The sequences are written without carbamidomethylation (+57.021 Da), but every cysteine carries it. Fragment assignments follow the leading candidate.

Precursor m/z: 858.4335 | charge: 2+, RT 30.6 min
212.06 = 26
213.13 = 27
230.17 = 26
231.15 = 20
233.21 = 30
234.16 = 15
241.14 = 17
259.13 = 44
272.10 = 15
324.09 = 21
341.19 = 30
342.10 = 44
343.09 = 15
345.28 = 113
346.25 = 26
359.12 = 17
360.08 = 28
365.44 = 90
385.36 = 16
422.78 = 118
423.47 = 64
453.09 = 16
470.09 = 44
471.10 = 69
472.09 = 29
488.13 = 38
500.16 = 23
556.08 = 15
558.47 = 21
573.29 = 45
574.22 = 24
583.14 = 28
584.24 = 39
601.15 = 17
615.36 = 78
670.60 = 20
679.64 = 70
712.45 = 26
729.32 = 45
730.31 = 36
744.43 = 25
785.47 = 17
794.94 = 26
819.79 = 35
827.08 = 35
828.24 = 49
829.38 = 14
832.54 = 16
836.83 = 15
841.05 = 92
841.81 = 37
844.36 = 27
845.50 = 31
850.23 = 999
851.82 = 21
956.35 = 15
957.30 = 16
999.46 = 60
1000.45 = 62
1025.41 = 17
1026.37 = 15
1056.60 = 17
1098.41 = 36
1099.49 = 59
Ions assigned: 345.28 (y3), 422.78 (y7 2+), 230.17 (b2), 488.13 (b4), 712.45 (y6-NH3), 999.46 (y9-NH3), 1098.41 (y10-NH3), 212.06 (b2-H2O), 213.13 (b2-NH3), 341.19 (b3-H2O), 342.10 (b3-NH3), 470.09 (b4-H2O), 471.10 (b4-NH3), 583.14 (b5-H2O), 584.24 (b5-NH3), 850.23 (precursor-NH3 2+), 472.09 (b4-NH3 M+1)
Suggested sequence: QTEEIVGDDRVEGLR
Chance of being right: 0.99
Monoisotopic mass: 1714.8486 Da; Share of listed intensity explained: 54%; Bonds covered: 4 of 14; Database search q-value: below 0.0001; Protein: Nitrite reductase [NAD(P)H] (nasD, P42435); Position in protein: 209-223; Neutral mass: 1714.852 Da; Order not fixed by the main ion series: Q1-T2, I5-D8, D9-E12, G13-R15

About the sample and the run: In terms of species, the sample is from Bacillus subtilis subsp. subtilis NCIB 3610 = ATCC 6051 = DSM 10. The protease here was trypsin. Ion dissociation was performed by HCD. Low-resolution MS/MS; allow 0.5 m/z on fragment masses.